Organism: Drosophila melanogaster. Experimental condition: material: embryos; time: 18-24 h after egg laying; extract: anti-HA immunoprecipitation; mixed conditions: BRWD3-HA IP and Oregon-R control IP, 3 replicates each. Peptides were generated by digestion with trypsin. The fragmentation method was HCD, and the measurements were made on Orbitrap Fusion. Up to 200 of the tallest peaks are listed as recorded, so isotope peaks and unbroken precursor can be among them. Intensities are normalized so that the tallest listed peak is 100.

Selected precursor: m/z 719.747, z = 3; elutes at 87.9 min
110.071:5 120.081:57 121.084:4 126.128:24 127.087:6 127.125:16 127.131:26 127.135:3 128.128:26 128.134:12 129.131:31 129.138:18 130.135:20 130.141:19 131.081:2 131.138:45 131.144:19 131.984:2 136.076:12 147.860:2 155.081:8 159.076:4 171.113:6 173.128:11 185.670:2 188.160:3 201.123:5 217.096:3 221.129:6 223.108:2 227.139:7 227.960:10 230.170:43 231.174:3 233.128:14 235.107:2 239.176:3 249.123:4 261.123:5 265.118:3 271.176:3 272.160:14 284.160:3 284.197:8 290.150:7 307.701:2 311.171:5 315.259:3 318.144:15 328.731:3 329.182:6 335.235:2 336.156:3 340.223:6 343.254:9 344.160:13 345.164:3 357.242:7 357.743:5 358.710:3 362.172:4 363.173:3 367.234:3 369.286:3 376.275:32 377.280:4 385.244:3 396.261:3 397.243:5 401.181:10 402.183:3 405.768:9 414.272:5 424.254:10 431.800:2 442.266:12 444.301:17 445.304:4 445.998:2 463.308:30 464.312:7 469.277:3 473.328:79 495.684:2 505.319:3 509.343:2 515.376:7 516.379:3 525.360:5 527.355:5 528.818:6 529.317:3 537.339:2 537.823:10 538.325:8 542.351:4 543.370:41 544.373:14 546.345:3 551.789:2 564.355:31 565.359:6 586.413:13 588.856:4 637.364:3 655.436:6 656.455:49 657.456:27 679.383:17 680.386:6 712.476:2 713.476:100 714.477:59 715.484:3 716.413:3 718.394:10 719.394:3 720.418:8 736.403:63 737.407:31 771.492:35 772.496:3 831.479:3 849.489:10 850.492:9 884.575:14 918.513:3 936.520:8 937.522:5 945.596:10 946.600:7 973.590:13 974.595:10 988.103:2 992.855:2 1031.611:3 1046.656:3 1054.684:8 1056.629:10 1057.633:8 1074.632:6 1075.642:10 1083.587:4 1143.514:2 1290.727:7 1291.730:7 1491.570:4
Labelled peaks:
y(1)	376.275
y(2)	463.308
y(3)	564.355
y(4)	679.383
y(5)	736.403
y(6)	849.489
y(7)	936.520
y(8)	1083.587
b(1)	343.254
b(2)	444.301
b(3)	543.370
b(4)	656.455
b(5)	713.476
b(7)	973.590
b(8)	1074.632
y(3)-H2O	546.345
y(6)-H2O	831.479
y(7)-H2O	918.513
b(3)-H2O	525.360
b(8)-H2O	1056.629
b(10)-H2O	1290.727
a(1)	315.259
a(3)	515.376
a(7)	945.596
GP-CO internal	127.087
GP internal	155.081
LG internal	171.113
TV-CO internal	173.128
TV internal	201.123
FS-H2O internal	217.096
TF-CO internal	221.129
PY-CO internal	233.128
FS internal	235.107
TF internal	249.123
PY internal	261.123
YT internal	265.118
GPY internal	318.144
TFS internal	336.156
PYT-H2O internal	344.160
PYT internal	362.172
VLGP internal	367.234
imm. F	120.081
imm. Y	136.076
tag ion	230.170
reporter ion	126.128
reporter ion	127.125
reporter ion	127.131
reporter ion	127.135
reporter ion	128.128
reporter ion	128.134
reporter ion	129.131
reporter ion	129.138
reporter ion	130.135
reporter ion	130.141
reporter ion	131.138
reporter ion	131.144
imm. F isotope	121.084
tag ion isotope	231.174
PYT-H2O internal isotope	345.164
y(1) isotope	377.280
b(2) isotope	445.304
y(2) isotope	464.312
a(3) isotope	516.379
b(3) isotope	544.373
y(3) isotope	565.359
b(4) isotope	657.456
y(4) isotope	680.386
b(5) isotope	714.477
b(5) 2nd isotope	715.484
y(5) isotope	737.407
y(6) isotope	850.492
y(7) isotope	937.522
a(7) isotope	946.600
b(7) isotope	974.595
b(8)-H2O isotope	1057.633
b(10)-H2O isotope	1291.730
Match: (+229.16)-ITVLGPYTFSIGDTSK(+229.16)
Certainty: 0.99
Competing matches: none
Mods: a TMT 6/10/11-plex tag on the N-terminus and a TMT 6/10/11-plex tag on K16
Formula: C94[13C]8H163N19[15N]2O29
Cleavages seen: 14 of 15
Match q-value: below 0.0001
From protein: E1 ubiquitin-activating enzyme (Uba1, Q8T0L3)
Protein positions: 412-427
Neutral mass: 2156.219 Da
Order not fixed by the main ion series: P6-Y7